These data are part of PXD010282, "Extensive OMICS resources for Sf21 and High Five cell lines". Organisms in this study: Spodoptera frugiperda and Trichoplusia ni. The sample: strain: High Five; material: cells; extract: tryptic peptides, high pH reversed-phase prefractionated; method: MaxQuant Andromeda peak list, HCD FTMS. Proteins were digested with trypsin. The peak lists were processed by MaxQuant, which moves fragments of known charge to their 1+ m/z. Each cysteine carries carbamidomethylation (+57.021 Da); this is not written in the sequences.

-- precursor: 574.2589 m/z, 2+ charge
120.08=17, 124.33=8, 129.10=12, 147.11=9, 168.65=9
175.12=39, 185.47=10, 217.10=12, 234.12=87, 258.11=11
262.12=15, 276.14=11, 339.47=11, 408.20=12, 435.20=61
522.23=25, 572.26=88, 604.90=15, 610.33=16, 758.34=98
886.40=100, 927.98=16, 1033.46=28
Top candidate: NFQWHMER (confident, 99%)
Mods: none | Molecular formula: C51H70N16O13S | Precursor error: +0.3 ppm | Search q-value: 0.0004 | Measured neutral mass: 1146.503 Da | Stretches of unproven order: M6-E7
Ion assignments: F immonium 120.08 | y1 175.12 | a2 234.12 | b2 262.12 | int FQ 276.14 | y3 435.20 | y4 572.26 | y5 758.34 | y6 886.40 | y7 1033.46